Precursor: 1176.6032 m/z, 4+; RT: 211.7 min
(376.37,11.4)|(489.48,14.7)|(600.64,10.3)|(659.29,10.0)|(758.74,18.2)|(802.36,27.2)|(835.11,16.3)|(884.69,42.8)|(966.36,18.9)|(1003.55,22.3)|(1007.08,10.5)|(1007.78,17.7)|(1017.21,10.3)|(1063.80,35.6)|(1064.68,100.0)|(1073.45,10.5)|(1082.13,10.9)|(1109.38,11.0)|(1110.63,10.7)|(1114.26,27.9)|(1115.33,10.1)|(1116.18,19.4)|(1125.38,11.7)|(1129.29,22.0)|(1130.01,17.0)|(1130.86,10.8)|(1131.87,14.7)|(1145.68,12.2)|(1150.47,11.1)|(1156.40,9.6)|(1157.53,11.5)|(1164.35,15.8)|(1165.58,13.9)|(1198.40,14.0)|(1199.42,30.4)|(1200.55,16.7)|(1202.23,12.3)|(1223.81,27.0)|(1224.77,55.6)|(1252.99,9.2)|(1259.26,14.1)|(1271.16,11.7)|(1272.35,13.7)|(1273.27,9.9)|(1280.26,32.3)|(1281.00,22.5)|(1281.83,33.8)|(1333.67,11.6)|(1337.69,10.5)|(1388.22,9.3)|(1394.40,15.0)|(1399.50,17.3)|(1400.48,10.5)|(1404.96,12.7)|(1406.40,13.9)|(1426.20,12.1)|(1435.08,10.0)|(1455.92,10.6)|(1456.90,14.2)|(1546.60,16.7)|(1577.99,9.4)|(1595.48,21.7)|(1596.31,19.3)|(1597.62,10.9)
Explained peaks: 376.37 [y1] | 489.48 [y2] | 659.29 [y4] | 1109.38 [y19(2+)] | 1223.81 [y21(2+)] | 1280.26 [y22(2+)] | 802.36 [b6] | 1597.62 [b13] | 884.69 [b15(2+)] | 1595.48 [b28(2+)]
Putative peptide: [TMT6plex]-VTDADAPNTPAWEAVYTILNDDGGQFVVTTNPVNNDGILK[TMT6plex] (confidence 90%)
Formula: C203[13C]8H326N50[15N]2O69
Error: +0.6 ppm
Explained intensity: 18%
Cleavages seen: 10 of 39
Protein match: Cadherin-1 (CDH1, P12830)
Protein's organism: Homo sapiens
Observed mass: 4702.384 Da

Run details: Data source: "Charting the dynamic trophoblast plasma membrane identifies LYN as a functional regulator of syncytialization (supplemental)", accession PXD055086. The sample is from Homo sapiens. Proximity-labelled cells lysed, methanol-precipitated, reduced/alkylated, biotinylated proteins enriched on streptavidin agarose, on-bead trypsin digestion, TMT10plex labelling, pooled, desalted; LC-MS/MS on Orbitrap Fusion Lumos. Sample details: extract: streptavidin enrichment of proximity-biotinylated plasma membrane proteins. The proteins had been digested by trypsin. Tandem mass spectra were obtained on Orbitrap Fusion Lumos by means of CID fragmentation. Fragment masses are of low resolution, good to about 0.5 m/z.